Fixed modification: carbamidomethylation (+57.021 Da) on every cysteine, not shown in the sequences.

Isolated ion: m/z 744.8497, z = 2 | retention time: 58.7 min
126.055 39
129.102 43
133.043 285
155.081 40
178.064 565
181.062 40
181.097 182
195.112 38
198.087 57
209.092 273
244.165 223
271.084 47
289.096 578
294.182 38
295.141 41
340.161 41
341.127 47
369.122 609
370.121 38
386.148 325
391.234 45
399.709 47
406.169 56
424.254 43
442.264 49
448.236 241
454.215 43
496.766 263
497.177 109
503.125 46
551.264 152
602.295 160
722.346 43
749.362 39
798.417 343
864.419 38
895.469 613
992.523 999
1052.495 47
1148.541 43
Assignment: [-17.0265]-QPCQPPPVCPTPK, 0.99
Calculated mass: 1487.6901 Da
Explained intensity: 82%
Backbone bonds with an ion: 8 of 12
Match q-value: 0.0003
Precursor neutral mass: 1487.685 Da
Order not fixed by the main ion series: Q1-P2, P7-V8, P10-T11, P12-K13
What each peak is: [(244.165, "y2"), (442.264, "y4"), (602.295, "y5"), (798.417, "y7"), (399.709, "y7++"), (895.469, "y8"), (448.236, "y8++"), (992.523, "y9"), (496.766, "y9++"), (209.092, "b2"), (369.122, "b3"), (497.177, "b4"), (129.102, "y1-H2O"), (424.254, "y4-H2O"), (181.097, "a2"), (341.127, "a3"), (195.112, "int PP"), (289.096, "int CQ"), (294.182, "int PPV"), (386.148, "int PCQ"), (391.234, "int PPPV"), (551.264, "int PPPVC"), (133.043, "immonium C(cam)")]

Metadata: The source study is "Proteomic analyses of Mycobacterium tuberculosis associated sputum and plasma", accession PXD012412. The study's record names Mycobacterium tuberculosis and Homo sapiens. Conditions of this sample: extract: FASP tryptic digest. Cleavage enzyme: trypsin. Instrument and fragmentation method: Q Exactive, HCD.